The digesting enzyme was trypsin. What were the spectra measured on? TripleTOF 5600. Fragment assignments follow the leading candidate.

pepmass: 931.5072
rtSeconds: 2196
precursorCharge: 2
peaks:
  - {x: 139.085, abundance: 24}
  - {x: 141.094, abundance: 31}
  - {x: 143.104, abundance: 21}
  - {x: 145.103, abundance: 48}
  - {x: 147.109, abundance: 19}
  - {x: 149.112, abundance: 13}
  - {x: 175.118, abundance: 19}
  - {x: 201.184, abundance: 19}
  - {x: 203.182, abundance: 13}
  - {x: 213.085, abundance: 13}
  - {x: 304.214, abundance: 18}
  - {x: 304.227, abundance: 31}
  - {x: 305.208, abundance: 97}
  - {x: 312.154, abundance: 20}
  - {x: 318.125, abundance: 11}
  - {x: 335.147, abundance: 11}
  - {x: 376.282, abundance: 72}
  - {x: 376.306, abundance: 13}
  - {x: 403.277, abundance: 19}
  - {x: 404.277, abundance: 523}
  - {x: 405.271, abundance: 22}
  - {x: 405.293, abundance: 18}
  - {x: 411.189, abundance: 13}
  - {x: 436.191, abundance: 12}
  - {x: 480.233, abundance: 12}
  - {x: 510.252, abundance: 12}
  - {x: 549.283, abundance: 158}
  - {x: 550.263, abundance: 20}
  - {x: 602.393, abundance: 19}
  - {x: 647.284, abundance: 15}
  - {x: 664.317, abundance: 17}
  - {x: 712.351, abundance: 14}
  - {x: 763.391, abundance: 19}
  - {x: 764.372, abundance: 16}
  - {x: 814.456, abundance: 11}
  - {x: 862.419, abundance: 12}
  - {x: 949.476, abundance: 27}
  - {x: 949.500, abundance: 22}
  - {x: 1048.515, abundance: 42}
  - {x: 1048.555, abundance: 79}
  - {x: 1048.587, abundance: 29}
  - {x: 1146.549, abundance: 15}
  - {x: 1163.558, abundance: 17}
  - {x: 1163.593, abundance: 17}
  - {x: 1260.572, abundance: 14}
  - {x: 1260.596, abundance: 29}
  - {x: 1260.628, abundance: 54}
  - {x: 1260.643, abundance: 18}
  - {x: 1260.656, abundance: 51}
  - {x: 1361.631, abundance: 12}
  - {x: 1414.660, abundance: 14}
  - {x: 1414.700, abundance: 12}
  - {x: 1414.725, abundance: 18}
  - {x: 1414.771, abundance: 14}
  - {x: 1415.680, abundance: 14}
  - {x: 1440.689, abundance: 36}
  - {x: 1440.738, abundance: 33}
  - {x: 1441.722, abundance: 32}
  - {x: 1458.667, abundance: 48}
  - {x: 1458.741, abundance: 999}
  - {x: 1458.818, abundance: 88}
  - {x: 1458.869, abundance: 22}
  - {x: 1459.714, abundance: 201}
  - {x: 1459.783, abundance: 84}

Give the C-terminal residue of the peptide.
R (arginine).

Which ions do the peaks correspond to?
175.118 y1
213.085 internal-PD
312.154 internal-PDV
318.125 y2-NH3
335.147 y2
376.282 a1
404.277 b1
411.189 internal-PTPD
436.191 y3
549.283 y4
602.393 b3
647.284 y5-NH3
664.317 y5
763.391 y6
814.456 b5
949.476 y8
1048.555 y9
1146.549 y10-NH3
1163.558 y10
1260.628 y11
1440.738 y13-H2O
1441.722 y13-NH3
1458.741 y13

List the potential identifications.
{"(+304.21)-VPTPDVSVVDLTC(+57.02)R": "99%"}

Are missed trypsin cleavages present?
No, none.

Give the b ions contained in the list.
b1, b3 and b5.